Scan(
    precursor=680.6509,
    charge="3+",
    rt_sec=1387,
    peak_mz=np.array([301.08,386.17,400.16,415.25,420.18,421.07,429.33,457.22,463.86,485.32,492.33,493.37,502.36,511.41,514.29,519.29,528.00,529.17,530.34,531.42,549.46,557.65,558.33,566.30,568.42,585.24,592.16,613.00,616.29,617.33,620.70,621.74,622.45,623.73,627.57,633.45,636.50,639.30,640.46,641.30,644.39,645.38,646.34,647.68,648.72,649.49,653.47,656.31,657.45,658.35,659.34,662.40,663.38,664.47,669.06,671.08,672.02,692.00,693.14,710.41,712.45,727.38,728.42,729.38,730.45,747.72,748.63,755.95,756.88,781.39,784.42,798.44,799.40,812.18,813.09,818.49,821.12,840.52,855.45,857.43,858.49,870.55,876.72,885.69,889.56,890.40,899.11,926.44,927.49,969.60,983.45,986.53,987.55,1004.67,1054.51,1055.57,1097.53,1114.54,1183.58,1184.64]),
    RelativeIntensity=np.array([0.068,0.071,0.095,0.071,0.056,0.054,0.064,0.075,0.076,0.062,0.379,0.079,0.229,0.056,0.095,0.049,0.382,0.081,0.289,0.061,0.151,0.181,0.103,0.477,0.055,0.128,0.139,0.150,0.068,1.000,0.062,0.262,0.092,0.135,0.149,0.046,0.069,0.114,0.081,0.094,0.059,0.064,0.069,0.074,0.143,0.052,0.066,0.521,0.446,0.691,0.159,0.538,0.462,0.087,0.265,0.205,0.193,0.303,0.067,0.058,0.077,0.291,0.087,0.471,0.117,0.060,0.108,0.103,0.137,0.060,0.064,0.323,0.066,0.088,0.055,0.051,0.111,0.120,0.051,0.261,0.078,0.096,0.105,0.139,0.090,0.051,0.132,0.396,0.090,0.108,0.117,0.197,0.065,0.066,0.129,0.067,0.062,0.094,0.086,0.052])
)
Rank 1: AAQEQQAAQGAEQAQDNGPK [99%]
Explained intensity: 50% | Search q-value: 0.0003 | Source protein: Chaperone protein DnaK (dnaK, Q182E8) | Location: 580-599 | Protein's organism: Clostridioides difficile | Neutral mass: 2038.931 Da | Residues the ladder does not order: A1-Q3, Q6-A7, P19-K20
Explained peaks: 658.35 (y6); 656.31 (b6 or b13 2+); 729.38 (y7); 926.44 (b9); 528.00 (b11 2+); 492.33 (b10 2+); 798.44 (b8); 692.00 (b14 2+); 727.38 (b7); 530.34 (y5); 621.74 (y12 2+); 857.43 (y8); 986.53 (y9); 557.65 (y11 2+); 659.34 (y6 iso1); 613.00 (y12-H2O 2+); 885.69 (y17 2+); 756.88 (y15 2+); 899.11 (b18 2+); 1054.51 (b11); 730.45 (y7 iso1); 983.45 (b10); 639.30 (b6-NH3); 821.12 (y16 2+); 755.95 (b15 2+); 870.55 (b17 2+); 400.16 (b4); 641.30 (y6-NH3); 1114.54 (y11); 927.49 (b9 iso1); 728.42 (b7 iso1); 1183.58 (b12); 858.49 (y8 iso1); 415.25 (y4); 1055.57 (b11 iso1); 799.40 (b8 iso1); 987.55 (y9 iso1); 429.33 (y8 2+); 1097.53 (y11-NH3); 531.42 (y5 iso1); 781.39 (b8-NH3); 710.41 (b7-NH3); 1184.64 (b12 iso1)

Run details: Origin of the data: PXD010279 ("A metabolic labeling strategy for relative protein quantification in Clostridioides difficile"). The origin of the sample is Clostridioides difficile 630. The study establishes 15N metabolic labeling for relative protein quantification in Clostridioides difficile 630Δerm. Cytosolic proteomes of cells grown in complex medium (BHI) and two minimal media (CDMM, CDCM), harvested in late exponential and early stationary phase in biological triplicates, were spiked with a 15N-labelled heavy standard and compared with label-free quantification (NSAF, LFQ). Recorded for this sample: strain: 630Δerm; material: cells; extract: cytosolic protein fraction; medium: brain heart infusion (BHI) complex medium; time: late exponential phase; internal standard: 15N-labelled cells grown on 15N-CDCM. Enzyme: trypsin. These are CID spectra acquired on LTQ Orbitrap Velos. Fragments were measured at unit resolution, so match them within 0.5 m/z.